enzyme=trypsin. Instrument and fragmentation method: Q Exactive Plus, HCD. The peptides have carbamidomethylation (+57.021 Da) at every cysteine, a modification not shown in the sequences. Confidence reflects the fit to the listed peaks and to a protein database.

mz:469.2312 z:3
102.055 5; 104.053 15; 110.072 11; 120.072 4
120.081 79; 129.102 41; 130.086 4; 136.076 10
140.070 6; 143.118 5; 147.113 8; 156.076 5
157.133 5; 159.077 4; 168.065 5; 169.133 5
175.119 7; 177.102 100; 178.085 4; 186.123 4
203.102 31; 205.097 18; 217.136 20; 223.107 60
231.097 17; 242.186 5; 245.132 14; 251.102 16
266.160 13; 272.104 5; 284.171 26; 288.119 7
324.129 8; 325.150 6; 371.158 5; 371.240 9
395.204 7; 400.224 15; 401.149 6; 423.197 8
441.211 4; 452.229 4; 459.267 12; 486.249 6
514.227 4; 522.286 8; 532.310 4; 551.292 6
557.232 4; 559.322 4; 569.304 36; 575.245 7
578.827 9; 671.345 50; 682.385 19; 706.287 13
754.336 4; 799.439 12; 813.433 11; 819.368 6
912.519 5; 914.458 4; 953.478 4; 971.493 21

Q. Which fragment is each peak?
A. 147.113 is y1 +K, 284.171 is y2 +H, 569.304 is y5 +VGE, 682.385 is y6 +L, 813.433 is y7 +M, 914.458 is y8 +T, 971.493 is y9 +G, 486.249 is y9²⁺, 205.097 is b2 +GF, 129.102 is y1-H2O, 130.086 is y1-NH3, 266.160 is y2-H2O, 395.204 is y3-H2O, 452.229 is y4-H2O, 551.292 is y5-H2O, 953.478 is y9-H2O, 575.245 is b6-H2O, 706.287 is b7-H2O, 819.368 is b8-H2O, 177.102 is a2, 159.077 is GT internal, 203.102 is TE-CO internal, 217.136 is ML-CO internal, 231.097 is TE internal, 245.132 is ML internal, 288.119 is TEG internal, 324.129 is GEH internal, 423.197 is VGEH internal, 102.055 is immonium E, 104.053 is immonium M, 110.072 is immonium H, 120.081 is immonium F

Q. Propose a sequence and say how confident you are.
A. GFTEGTMLVGEHK, probability 99%